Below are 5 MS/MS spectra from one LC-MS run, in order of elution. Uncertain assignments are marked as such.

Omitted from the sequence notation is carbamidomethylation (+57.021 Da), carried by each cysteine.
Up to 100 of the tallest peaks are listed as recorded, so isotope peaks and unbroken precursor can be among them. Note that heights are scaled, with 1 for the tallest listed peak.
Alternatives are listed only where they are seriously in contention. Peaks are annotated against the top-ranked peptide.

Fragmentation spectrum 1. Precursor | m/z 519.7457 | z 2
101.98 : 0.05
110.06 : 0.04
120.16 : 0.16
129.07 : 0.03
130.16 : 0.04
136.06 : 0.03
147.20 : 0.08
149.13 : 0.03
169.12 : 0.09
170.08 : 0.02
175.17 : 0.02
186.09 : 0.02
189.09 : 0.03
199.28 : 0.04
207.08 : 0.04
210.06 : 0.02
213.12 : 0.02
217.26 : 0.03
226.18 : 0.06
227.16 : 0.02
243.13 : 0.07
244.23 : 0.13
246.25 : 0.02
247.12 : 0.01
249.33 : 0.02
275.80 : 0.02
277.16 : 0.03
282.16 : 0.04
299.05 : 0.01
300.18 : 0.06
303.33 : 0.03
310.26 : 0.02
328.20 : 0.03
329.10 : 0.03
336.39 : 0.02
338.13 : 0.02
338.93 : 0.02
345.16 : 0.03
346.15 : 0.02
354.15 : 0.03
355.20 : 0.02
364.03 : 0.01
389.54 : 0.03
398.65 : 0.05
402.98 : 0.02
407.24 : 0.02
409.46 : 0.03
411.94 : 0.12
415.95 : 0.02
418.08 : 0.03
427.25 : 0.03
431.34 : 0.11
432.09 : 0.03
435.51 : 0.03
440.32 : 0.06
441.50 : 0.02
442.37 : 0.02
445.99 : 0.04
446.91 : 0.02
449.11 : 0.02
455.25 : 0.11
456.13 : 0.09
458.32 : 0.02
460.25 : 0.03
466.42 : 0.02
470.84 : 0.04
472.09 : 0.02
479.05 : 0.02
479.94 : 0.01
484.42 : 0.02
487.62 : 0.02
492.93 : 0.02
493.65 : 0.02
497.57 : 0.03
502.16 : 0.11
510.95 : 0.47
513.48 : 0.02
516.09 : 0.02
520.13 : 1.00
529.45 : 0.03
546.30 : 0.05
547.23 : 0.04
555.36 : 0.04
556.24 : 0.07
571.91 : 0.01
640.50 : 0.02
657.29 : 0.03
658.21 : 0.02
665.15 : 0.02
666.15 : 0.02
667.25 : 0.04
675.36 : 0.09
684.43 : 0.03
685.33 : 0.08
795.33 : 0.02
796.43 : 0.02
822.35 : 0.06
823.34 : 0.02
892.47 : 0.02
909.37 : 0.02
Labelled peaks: 101.98 a1, 120.16 F immonium, 129.07 y1-H2O, 147.20 y1, 189.09 a2, 303.33 y2, 411.94 y6++, 431.34 y3, 455.25 y7++, 510.95 precursor-H2O++, 546.30 y4, 675.36 y5, 822.35 y6, 823.34 y6 M+1, 909.37 y7
Proposed sequence: ESFEDQRK (98%)
Mods: none
Calculated monoisotopic mass: 1037.4778 Da
Share of listed intensity explained: 28%

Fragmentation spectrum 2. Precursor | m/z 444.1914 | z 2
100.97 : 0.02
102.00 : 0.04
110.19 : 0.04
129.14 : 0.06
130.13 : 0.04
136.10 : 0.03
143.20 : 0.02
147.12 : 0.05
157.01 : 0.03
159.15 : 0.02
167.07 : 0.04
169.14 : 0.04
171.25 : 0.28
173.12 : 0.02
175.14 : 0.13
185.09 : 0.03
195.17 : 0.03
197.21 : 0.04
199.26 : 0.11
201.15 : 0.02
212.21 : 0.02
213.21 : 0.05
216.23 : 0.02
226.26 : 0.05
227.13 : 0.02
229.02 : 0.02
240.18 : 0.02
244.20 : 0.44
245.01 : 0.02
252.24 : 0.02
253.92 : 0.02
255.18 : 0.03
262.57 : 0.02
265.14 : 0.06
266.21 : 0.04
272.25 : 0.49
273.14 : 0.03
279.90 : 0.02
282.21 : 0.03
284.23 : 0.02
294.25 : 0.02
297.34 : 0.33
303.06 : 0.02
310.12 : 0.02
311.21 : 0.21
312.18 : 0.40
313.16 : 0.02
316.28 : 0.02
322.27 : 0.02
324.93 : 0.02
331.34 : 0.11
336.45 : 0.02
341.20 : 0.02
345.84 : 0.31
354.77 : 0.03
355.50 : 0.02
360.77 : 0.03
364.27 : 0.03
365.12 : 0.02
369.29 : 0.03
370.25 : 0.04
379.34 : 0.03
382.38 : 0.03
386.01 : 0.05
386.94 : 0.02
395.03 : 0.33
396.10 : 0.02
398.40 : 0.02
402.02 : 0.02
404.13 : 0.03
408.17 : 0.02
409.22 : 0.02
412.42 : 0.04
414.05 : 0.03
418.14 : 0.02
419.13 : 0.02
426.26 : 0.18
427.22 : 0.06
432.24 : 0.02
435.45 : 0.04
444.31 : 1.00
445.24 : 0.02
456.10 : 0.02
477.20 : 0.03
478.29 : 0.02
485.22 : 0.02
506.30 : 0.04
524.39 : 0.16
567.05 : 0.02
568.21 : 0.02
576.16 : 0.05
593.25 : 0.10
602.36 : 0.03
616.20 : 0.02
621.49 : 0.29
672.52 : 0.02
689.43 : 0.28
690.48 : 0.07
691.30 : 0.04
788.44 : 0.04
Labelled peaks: none made
Proposed sequence: no peptide assigned

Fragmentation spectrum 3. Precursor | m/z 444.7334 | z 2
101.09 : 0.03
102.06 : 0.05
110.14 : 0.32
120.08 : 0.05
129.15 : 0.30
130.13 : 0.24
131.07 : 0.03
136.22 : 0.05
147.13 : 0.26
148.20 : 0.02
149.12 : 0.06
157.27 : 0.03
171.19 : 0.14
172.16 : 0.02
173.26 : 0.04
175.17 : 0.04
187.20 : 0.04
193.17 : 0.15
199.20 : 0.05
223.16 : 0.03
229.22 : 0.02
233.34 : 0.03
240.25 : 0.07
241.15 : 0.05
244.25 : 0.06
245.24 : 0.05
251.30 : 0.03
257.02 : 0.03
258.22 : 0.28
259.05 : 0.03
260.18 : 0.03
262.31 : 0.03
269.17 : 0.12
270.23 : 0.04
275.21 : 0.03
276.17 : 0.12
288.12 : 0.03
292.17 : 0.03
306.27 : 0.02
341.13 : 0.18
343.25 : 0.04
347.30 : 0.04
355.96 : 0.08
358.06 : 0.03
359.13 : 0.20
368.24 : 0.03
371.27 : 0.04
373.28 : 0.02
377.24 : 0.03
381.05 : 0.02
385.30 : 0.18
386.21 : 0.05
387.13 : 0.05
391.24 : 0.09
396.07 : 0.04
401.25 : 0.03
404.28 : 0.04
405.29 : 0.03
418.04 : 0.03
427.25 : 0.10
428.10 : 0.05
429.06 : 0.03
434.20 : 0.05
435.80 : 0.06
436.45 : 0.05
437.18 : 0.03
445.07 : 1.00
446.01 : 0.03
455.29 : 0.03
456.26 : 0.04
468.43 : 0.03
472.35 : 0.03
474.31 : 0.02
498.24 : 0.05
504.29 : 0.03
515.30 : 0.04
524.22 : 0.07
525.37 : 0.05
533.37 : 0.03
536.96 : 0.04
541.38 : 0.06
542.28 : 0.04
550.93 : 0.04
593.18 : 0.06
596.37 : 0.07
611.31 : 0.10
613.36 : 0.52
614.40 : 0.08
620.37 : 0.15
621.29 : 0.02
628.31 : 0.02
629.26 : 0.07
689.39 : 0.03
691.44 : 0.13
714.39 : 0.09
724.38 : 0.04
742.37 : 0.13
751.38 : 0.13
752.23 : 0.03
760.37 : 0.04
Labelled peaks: none made
Proposed sequence: unknown

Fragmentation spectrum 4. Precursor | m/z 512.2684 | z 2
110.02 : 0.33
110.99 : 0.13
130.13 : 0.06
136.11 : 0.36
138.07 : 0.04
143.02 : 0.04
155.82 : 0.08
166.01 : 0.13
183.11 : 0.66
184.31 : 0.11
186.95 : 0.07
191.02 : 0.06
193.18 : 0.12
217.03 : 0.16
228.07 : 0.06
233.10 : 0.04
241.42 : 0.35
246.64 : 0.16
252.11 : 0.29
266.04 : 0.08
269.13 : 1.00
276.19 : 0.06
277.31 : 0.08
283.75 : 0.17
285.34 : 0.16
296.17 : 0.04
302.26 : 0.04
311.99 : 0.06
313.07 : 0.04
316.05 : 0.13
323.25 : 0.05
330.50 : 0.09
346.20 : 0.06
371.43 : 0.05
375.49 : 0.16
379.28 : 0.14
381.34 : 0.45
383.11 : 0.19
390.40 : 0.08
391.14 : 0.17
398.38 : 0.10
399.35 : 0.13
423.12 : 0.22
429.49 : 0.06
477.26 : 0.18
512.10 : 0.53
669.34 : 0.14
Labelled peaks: none made
Proposed sequence: unassigned

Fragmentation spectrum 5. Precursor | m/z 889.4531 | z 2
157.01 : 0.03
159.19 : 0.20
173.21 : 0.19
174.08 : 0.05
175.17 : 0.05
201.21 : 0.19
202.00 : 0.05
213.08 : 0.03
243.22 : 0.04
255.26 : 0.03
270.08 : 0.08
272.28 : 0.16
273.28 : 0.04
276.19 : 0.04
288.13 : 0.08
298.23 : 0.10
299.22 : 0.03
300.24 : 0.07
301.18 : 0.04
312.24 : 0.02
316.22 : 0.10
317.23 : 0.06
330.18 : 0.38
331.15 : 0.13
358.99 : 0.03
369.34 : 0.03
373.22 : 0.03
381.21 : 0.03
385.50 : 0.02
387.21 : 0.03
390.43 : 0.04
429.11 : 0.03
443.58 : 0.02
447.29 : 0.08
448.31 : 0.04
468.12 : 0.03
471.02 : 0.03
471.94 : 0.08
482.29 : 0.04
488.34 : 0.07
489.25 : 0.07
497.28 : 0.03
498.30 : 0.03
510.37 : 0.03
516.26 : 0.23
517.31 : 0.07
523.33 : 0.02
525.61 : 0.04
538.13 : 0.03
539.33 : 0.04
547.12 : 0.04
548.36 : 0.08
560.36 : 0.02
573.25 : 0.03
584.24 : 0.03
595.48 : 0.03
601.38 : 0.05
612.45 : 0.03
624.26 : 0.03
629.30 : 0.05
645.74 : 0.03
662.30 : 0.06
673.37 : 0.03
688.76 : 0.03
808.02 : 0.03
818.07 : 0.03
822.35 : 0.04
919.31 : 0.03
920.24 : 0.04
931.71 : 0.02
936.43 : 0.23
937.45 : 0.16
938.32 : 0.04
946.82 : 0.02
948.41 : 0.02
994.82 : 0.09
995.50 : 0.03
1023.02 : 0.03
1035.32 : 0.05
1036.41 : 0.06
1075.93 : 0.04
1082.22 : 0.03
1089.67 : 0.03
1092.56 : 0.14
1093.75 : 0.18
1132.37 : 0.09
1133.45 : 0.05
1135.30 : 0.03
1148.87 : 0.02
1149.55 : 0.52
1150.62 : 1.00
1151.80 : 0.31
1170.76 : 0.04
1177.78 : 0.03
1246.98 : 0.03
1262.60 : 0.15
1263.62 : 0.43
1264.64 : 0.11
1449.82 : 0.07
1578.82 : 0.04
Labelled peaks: none made
Proposed sequence: not identified

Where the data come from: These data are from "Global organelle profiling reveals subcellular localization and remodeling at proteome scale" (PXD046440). Species in the dataset: Homo sapiens and Human coronavirus OC43. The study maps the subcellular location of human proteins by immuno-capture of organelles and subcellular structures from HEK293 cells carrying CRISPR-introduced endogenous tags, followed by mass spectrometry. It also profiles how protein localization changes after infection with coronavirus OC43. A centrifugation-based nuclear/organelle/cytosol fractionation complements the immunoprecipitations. Sample conditions: strain: HEK293; material: cells. Proteins were subjected to digestion with trypsin. Setup: Orbitrap Fusion Lumos, HCD. Fragments were measured at unit resolution, so match them within 0.5 m/z.